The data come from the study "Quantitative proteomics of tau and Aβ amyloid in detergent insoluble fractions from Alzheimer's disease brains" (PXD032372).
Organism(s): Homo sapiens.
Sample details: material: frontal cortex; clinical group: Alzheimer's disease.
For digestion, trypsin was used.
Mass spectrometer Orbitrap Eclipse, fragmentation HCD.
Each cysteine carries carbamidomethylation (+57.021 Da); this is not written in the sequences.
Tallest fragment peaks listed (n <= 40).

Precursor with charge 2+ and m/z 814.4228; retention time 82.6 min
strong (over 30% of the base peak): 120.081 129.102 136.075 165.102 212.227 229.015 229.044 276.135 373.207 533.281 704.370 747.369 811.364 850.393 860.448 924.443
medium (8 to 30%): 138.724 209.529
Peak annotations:
m/z 811.364: y6
m/z 924.443: y7
m/z 276.135: b2
m/z 129.102: y1-18
m/z 747.369: y6-64
m/z 860.448: y7-64
m/z 120.081: Imm-F
m/z 136.075: Imm-Y
Hits: {"FQTITILPM(+15.99)EQYK": "90%"}
PTMs: oxidation on M9 | Molecular formula: C75H118N16O22S | Protein match: Ras GTPase-activating protein nGAP (RASAL2, Q9UJF2) | Protein's organism: Homo sapiens | Neutral mass: 1626.831 Da | Residues the ladder does not order: F1-Q2, T3-I6, P8-K13